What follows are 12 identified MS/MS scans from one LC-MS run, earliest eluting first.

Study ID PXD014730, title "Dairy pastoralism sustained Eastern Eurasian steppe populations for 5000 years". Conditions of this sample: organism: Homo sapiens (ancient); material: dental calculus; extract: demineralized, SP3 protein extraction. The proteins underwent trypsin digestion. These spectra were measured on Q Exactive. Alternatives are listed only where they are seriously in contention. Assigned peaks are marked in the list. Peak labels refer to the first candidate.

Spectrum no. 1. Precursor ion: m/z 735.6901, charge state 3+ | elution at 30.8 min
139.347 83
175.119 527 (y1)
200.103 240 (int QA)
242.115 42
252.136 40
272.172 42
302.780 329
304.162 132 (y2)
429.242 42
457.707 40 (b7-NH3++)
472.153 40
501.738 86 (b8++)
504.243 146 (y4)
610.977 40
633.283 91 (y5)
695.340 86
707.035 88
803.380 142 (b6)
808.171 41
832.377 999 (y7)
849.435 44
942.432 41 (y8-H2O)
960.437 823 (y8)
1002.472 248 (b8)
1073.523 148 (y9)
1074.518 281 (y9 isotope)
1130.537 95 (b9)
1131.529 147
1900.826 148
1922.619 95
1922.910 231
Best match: IREM[Oxidation]QEQAQIQAQEAEER via the M+2 peak
Chance of being right: 99%
Backbone bonds with an ion: 9 of 17
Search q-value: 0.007

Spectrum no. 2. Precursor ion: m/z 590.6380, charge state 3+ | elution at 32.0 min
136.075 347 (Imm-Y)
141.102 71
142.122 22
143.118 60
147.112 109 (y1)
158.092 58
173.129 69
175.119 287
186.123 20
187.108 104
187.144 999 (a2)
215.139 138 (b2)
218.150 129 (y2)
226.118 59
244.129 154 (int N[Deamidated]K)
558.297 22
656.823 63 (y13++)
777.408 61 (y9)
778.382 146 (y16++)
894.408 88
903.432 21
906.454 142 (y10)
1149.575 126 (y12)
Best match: TISGVYN[Deamidated]KESGSSAAVAK
Chance of being right: 90%
Backbone bonds with an ion: 7 of 17
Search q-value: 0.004

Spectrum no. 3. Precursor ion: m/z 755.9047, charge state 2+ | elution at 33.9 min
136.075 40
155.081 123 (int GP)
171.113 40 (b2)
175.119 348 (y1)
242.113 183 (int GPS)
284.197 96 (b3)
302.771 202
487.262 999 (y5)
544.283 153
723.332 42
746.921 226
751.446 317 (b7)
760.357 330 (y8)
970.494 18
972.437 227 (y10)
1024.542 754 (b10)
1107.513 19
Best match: AVLVRPDGTDGPSAR
Chance of being right: 90%
Backbone bonds with an ion: 6 of 14
Specificity: one end was not made by the enzyme

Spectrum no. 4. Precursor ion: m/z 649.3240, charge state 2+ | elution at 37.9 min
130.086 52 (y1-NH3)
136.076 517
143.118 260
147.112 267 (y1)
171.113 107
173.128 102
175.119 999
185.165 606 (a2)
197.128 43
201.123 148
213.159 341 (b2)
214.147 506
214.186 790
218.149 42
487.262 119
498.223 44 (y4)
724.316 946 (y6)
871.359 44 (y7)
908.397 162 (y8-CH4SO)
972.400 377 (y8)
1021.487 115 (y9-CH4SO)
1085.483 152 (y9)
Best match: VIITM[Oxidation]PETM[Dioxidation]SK
Chance of being right: 85%
Backbone bonds with an ion: 6 of 10
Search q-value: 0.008

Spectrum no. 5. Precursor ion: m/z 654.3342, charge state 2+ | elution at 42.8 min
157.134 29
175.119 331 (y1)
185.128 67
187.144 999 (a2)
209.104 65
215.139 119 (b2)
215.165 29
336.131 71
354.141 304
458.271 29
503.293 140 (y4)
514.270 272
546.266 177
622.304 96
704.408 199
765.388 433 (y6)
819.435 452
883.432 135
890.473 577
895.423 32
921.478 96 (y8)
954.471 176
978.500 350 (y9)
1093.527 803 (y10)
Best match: TLDGGVFDQ[Deamidated]AKR
Chance of being right: 90%
Backbone bonds with an ion: 6 of 11
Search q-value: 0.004

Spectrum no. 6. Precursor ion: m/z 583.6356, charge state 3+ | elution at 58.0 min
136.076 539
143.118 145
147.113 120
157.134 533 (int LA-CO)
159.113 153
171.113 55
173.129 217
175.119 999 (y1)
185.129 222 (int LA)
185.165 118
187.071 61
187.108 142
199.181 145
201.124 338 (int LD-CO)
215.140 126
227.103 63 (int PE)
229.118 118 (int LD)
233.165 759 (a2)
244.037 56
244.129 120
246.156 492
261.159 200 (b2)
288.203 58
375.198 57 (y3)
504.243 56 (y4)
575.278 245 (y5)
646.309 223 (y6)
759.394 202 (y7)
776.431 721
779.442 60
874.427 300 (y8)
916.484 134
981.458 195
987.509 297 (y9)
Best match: FLPEM[Oxidation]KLDLAAEAER
Chance of being right: 99%
Backbone bonds with an ion: 9 of 14
Specificity: one end was not made by the enzyme

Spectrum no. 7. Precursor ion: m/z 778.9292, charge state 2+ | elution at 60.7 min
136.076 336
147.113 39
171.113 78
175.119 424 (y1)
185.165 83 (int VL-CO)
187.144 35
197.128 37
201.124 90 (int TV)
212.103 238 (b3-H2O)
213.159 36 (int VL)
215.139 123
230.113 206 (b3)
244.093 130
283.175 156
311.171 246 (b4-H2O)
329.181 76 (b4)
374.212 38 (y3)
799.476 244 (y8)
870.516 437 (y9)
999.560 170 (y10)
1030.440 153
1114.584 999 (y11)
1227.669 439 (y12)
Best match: AGTVLDEAGALAIAQR via the M+1 peak
Chance of being right: 99%
Backbone bonds with an ion: 8 of 15
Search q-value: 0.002

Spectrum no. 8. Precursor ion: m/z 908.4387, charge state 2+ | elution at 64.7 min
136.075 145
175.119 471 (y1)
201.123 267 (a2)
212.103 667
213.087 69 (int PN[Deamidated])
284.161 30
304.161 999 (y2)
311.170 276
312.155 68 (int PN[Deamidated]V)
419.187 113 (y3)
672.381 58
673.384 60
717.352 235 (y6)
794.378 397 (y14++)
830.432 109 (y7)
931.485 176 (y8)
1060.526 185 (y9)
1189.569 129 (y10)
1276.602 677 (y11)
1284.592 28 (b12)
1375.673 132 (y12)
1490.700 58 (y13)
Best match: DIPN[Deamidated]VSEETLANLDER
Chance of being right: 98%
Backbone bonds with an ion: 13 of 15
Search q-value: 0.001

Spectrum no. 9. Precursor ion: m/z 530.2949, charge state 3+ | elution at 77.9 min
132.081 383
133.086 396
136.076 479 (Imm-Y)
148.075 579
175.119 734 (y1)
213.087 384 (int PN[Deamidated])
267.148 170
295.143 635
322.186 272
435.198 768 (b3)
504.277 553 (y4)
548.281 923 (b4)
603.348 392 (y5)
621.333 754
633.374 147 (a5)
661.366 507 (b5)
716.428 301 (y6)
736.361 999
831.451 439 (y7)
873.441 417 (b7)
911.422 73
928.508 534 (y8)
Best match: RYDLIPN[Deamidated]LVETVR
Chance of being right: 99%
Backbone bonds with an ion: 8 of 12
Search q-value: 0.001

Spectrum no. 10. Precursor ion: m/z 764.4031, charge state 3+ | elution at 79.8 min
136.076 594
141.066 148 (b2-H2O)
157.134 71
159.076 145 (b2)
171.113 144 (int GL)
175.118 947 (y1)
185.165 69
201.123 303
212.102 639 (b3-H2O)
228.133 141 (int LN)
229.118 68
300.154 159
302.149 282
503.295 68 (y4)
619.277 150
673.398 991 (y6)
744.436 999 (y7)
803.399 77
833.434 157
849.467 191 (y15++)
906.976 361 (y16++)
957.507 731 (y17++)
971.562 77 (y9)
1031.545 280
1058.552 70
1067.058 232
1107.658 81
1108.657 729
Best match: GTAFTDAEREQLNLAGLLTNR via the M+1 peak
Chance of being right: 90%
Backbone bonds with an ion: 9 of 20
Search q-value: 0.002

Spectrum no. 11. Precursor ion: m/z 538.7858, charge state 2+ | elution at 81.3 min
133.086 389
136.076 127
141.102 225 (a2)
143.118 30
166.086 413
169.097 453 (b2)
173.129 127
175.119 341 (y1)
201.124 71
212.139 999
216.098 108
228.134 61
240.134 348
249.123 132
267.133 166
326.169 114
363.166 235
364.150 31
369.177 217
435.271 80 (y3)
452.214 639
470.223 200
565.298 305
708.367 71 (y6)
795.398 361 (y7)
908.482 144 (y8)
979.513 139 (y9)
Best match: PAISTGDIFR
Chance of being right: 90%
Backbone bonds with an ion: 6 of 9
Specificity: one end was not made by the enzyme

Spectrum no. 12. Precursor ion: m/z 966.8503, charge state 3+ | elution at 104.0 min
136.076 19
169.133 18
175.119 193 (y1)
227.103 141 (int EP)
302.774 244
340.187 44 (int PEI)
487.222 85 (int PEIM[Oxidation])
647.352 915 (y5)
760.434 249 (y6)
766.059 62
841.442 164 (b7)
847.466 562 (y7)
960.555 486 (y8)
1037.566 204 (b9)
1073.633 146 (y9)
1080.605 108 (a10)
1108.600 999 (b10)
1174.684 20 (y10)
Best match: VVERIDEPVAPEIM[Oxidation]ETLLSIPEFVR via the M+1 peak
Chance of being right: 90%
Backbone bonds with an ion: 10 of 24
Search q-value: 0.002